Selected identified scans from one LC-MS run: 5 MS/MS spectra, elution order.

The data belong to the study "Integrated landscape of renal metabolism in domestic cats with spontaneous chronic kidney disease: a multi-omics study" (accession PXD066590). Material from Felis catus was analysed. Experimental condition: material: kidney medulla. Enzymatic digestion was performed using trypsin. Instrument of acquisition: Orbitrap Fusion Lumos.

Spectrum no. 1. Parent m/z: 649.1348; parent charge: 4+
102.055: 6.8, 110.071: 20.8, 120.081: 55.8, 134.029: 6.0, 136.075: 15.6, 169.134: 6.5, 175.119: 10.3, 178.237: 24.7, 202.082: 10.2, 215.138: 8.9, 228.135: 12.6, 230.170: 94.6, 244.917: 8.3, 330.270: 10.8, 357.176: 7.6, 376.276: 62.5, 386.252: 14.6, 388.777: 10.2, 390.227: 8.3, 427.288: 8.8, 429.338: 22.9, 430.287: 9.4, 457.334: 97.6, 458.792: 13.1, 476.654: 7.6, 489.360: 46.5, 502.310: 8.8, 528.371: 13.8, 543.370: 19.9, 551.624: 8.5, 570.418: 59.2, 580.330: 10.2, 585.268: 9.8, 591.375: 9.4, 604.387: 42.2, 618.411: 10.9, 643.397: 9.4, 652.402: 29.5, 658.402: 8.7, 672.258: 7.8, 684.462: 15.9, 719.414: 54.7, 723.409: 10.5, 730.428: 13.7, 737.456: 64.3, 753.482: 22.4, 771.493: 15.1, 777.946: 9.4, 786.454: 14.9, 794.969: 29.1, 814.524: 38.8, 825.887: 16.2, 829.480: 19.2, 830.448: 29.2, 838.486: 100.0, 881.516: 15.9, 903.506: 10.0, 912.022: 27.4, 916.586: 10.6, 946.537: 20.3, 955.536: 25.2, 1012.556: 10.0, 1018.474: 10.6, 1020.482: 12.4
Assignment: K[TMT6plex]VLNSFSDGLK[TMT6plex]NIDDLK[TMT6plex] - 0.99
Modifications: a TMT 6/10/11-plex tag on K1, a TMT 6/10/11-plex tag on K11 and a TMT 6/10/11-plex tag on K17
Order not shown by the fragments: K1-V2, G9-L10
Fragment ions:
120.08  imm. F
202.08  internal-NS
228.14  internal-LN
230.17  tag ion
330.27  a(1)
376.28  y(1)
386.25  b(5)²⁺
429.34  a(2)
457.33  b(2)
489.36  y(2)
528.37  internal-GLK[TMT6plex]
570.42  b(3)
604.39  y(3)
643.40  y(7)-H2O²⁺
652.40  y(7)²⁺
684.46  b(4)
719.41  y(4)
737.46  y(9)²⁺
753.48  b(5)-H2O
771.49  b(5)
786.45  y(10)-NH3²⁺
794.97  y(10)²⁺
829.48  y(11)-H2O²⁺
838.49  y(11)²⁺
881.52  b(12)²⁺
903.51  y(12)-NH3²⁺
912.02  y(12)²⁺
946.54  y(6)
955.54  y(13)²⁺
1012.56  y(14)²⁺

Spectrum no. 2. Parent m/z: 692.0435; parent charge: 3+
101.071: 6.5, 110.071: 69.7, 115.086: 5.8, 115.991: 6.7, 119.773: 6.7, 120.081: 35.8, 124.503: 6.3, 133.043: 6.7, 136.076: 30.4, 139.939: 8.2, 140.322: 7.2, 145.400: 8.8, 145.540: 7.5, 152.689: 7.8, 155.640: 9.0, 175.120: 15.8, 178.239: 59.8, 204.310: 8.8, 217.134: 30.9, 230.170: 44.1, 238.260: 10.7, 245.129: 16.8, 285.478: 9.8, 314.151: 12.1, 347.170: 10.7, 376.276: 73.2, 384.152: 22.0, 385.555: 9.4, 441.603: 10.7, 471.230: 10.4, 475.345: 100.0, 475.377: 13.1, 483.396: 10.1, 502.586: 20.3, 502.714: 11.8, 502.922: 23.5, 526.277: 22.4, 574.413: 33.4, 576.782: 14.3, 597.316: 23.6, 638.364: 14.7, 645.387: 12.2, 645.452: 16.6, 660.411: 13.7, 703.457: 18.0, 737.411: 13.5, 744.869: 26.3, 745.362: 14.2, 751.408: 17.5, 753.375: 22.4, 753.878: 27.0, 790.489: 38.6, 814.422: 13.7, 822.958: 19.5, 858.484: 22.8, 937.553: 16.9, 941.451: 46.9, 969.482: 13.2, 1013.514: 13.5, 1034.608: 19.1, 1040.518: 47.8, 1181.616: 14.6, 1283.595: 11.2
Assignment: AFHGLAAGTDVPFSEVVK[TMT6plex] - 0.99
Modifications: a TMT 6/10/11-plex tag on K18
Order not shown by the fragments: A1-L5, A7-D10
Fragment ions:
110.07  imm. H
120.08  imm. F
217.13  internal-PF-CO
230.17  tag ion
245.13  internal-PF
376.28  y(1)
471.23  b(10)²⁺
475.35  y(2)
526.28  b(5)
574.41  y(3)
597.32  b(6)
703.46  y(4)
790.49  y(5)
822.96  y(14)-NH3²⁺
937.55  y(6)
941.45  b(10)
1034.61  y(7)
1040.52  b(11)

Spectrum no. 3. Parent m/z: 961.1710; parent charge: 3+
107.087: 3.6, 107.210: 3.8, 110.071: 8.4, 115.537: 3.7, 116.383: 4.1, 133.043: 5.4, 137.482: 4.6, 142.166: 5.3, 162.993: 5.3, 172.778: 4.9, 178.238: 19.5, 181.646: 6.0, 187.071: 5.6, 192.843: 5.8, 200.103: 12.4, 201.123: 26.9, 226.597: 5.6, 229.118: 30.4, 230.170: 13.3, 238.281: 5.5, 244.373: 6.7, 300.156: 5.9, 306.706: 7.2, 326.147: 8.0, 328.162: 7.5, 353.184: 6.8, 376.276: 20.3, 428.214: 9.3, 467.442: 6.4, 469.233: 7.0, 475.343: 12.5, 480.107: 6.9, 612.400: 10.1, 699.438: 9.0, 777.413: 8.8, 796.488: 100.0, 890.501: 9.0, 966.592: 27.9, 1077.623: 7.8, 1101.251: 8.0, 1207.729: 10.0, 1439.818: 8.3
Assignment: DIAQQLQNTC[Carbamidomethyl]ASLGSSIQGLPSHVK[TMT6plex] - 0.90
Modifications: carbamidomethylation on C10 and a TMT 6/10/11-plex tag on K25
Order not shown by the fragments: D1-I2, Q5-S16, I17-Q18, G19-L20
Fragment ions:
110.07  imm. H
133.04  imm. C(cam)
200.10  internal-AQ
201.12  a(2)
229.12  b(2)
230.17  tag ion
300.16  b(3)
306.71  y(3)²⁺
328.16  internal-AQQ
376.28  y(1)
428.21  b(4)
475.34  y(2)
612.40  y(3)
699.44  y(4)
796.49  y(5)
966.59  y(7)
1077.62  y(8)-NH3
1207.73  y(9)

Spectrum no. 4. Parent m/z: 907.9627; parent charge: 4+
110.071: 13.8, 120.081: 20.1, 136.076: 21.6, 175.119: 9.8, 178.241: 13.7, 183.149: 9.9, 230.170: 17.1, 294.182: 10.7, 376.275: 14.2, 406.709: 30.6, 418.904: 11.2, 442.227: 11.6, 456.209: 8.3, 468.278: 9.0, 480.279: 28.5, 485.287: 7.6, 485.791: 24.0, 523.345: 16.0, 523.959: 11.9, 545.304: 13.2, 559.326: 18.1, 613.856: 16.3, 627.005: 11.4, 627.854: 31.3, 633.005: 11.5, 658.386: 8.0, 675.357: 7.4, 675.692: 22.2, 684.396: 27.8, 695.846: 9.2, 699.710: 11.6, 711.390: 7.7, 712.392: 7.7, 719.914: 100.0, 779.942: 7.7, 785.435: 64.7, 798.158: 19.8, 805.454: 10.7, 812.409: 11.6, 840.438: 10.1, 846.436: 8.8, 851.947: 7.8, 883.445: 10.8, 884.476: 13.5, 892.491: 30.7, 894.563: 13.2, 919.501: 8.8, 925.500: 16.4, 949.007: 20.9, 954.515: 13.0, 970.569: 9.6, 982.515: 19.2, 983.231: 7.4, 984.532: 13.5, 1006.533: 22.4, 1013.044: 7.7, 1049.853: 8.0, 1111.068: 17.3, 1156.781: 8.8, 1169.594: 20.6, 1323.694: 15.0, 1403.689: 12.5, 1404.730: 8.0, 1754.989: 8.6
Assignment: [TMT6plex]-GNK[TMT6plex]PDFHLAMPTEQAESFYNSFLEQLR with an M+1 precursor - 0.99
Modifications: a TMT 6/10/11-plex tag on the N-terminus and a TMT 6/10/11-plex tag on K3
Order not shown by the fragments: G1-D5, P11-E13, A15-E16, S17-F18, E24-L26
Fragment ions:
110.07  imm. H
120.08  imm. F
136.08  imm. Y
175.12  y(1)
230.17  tag ion
418.90  b(7)³⁺
456.21  internal-PTEQ
480.28  b(9)³⁺
485.79  b(5)²⁺
523.96  b(10)³⁺
545.30  y(4)
559.33  b(6)²⁺
627.85  b(7)²⁺
633.01  b(13)³⁺
658.39  y(5)
675.69  b(14)³⁺
684.40  b(8)²⁺
719.91  b(9)²⁺
785.44  b(10)²⁺
805.45  y(6)
892.49  y(7)
949.01  b(13)²⁺
970.57  b(5)
1006.53  y(8)
1013.04  b(14)²⁺
1169.59  y(9)
1403.69  y(11)

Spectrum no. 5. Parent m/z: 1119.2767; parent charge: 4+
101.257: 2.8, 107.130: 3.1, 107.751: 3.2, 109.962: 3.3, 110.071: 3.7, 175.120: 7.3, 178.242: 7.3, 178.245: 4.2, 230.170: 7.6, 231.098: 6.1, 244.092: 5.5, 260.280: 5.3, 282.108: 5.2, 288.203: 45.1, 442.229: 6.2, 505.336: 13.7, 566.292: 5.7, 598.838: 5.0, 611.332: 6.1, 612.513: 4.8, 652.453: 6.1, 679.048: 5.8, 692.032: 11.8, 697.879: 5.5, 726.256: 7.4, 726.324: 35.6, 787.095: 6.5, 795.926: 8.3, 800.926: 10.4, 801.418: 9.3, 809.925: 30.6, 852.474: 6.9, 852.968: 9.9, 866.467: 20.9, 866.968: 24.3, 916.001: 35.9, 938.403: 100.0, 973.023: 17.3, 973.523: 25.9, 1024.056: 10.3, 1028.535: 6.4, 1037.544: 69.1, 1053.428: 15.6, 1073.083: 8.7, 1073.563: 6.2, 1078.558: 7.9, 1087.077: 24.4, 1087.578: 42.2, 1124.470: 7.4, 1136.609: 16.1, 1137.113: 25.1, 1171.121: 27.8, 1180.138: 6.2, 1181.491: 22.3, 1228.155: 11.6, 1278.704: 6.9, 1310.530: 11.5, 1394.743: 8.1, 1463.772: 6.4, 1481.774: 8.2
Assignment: [TMT6plex]-KFPSSTFEQISHLVNEVVSLTEAC[Carbamidomethyl]C[Carbamidomethyl]AEGADPDC[Carbamidomethyl]YDLR - 0.95
Modifications: a TMT 6/10/11-plex tag on the N-terminus, carbamidomethylation on C24, carbamidomethylation on C25 and carbamidomethylation on C33
Order not shown by the fragments: K1-F2, P3-I10, L20-A26, P31-D32, Y34-D35
Fragment ions:
110.07  imm. H
175.12  y(1)
230.17  tag ion
231.10  internal-TE
244.09  internal-NE
288.20  y(2)
442.23  internal-VNEV
505.34  b(2)
566.29  y(4)
692.03  b(16)³⁺
697.88  b(10)²⁺
726.32  y(5)
787.10  b(19)³⁺
800.93  b(12)-H2O²⁺
801.42  b(12)-NH3²⁺
809.93  b(12)²⁺
866.47  b(13)²⁺
866.97  b(13)²⁺+i
916.00  b(14)²⁺
938.40  y(7)
973.02  b(15)²⁺
973.52  b(15)²⁺+i
1028.54  b(16)-H2O²⁺
1037.54  b(16)²⁺
1053.43  y(8)
1078.56  b(17)-NH3²⁺
1087.08  b(17)²⁺
1087.58  b(17)²⁺+i
1124.47  y(9)
1136.61  b(18)²⁺
1137.11  b(18)²⁺+i
1171.12  b(19)-H2O²⁺
1180.14  b(19)²⁺
1181.49  y(10)
1228.16  b(20)-NH3²⁺
1310.53  y(11)
1394.74  b(10)
1463.77  b(11)-H2O
1481.77  b(11)